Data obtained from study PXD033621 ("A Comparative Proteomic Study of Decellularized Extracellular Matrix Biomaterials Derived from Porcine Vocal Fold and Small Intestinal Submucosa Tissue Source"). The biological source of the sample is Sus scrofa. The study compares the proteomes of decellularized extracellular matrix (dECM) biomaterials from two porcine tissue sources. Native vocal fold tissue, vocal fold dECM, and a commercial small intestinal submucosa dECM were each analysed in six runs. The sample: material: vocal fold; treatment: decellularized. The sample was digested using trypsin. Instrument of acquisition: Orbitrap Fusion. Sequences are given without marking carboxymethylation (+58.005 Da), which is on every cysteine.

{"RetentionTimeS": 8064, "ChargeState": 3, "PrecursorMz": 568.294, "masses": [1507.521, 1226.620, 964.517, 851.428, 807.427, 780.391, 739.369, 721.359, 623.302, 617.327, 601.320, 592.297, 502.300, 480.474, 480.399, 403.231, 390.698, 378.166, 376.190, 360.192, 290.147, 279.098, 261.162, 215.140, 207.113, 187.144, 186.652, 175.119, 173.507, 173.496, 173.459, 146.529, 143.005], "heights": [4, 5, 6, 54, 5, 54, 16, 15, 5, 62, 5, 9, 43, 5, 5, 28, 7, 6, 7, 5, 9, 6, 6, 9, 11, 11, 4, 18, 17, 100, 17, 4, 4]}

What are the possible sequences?
LTYVDFLAYDVLDR (almost certain, 99%)

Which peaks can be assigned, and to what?
| m/z | ion |
|---|---|
| 175.119 | y(1) |
| 290.147 | y(2) |
| 403.231 | y(3) |
| 502.300 | y(4) |
| 617.327 | y(5) |
| 780.391 | y(6) |
| 390.698 | y(6)++ |
| 851.428 | y(7) |
| 964.517 | y(8) |
| 1226.620 | y(10) |
| 215.140 | b(2) |
| 592.297 | b(5) |
| 739.369 | b(6) |
| 360.192 | b(3)-H2O |
| 721.359 | b(6)-H2O |
| 187.144 | a(2) |
| 261.162 | int(FL) |
| 279.098 | int(YD) |
| 376.190 | int(DFL) |
| 378.166 | int(YVD) |

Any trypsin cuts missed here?
Count: 0.

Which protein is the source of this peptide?
Glutathione S-transferase (A0A4X1TDH8), residues 330 to 343 (not unique: other genes encoding it, 17).

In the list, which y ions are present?
y1, y2, y3, y4, y5, y6, y7, y8 and y10.